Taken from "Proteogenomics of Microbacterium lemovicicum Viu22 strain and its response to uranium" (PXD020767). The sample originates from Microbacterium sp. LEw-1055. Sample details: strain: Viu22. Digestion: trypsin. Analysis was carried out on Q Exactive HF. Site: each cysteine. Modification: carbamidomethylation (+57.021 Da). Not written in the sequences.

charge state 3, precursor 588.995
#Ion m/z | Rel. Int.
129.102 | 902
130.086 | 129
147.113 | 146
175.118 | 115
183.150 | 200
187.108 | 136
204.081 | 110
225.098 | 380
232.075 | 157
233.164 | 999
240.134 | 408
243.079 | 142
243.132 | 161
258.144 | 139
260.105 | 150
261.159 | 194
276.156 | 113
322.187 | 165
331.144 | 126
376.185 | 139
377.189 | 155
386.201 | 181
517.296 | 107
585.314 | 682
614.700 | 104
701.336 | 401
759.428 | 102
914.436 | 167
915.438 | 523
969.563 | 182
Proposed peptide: VCAIHSKPLELLQEK
Conf.: near certain, 99%
PTMs: only the fixed ones
Elemental formula: C78H133N21O23S
Monoisotopic mass: 1763.9604 Da
Neutral mass: 1763.963 Da
Order taken from the database: V1-C2, I4-K7, P8-L9, E10-L11, L12-Q13
Identified fragments:
* 129.102 = y1-H2O
* 130.086 = y1-NH3
* 147.113 = y1
* 258.144 = y2-H2O
* 260.105 = b2
* 276.156 = y2
* 331.144 = b3
* 386.201 = y3-H2O
* 517.296 = y4
* 759.428 = y6
* 969.563 = y8